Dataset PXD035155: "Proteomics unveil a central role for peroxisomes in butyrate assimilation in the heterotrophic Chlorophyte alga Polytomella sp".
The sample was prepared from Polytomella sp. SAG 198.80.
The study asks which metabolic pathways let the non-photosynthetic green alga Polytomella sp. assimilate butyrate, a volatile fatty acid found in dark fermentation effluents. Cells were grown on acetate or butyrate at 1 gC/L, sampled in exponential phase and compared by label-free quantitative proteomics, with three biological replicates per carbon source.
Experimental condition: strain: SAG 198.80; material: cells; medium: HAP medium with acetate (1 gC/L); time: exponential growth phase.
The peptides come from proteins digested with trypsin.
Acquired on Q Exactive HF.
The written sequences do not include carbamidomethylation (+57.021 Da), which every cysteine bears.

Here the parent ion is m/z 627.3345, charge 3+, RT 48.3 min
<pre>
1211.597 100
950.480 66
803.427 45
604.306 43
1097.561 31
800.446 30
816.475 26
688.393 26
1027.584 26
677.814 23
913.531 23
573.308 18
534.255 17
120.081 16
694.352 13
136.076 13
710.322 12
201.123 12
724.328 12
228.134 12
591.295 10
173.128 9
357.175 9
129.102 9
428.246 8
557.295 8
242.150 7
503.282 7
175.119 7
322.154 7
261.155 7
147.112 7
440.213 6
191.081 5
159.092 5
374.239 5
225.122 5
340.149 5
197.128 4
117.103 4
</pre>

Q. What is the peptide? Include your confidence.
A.
1. VQSLLQDFFNGKELNK, very high, 99%

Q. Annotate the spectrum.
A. 147.112 y_1, 261.155 y_2, 374.239 y_3, 503.282 y_4, 688.393 y_6, 1211.597 y_10, 228.134 b_2, 428.246 b_4, 129.102 y_1-H2O, 357.175 int(LQD), 120.081 imm. F

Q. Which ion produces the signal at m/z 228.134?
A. What appears at m/z 228.134 is b_2, namely the first 2 residues (VQ), charge 1+.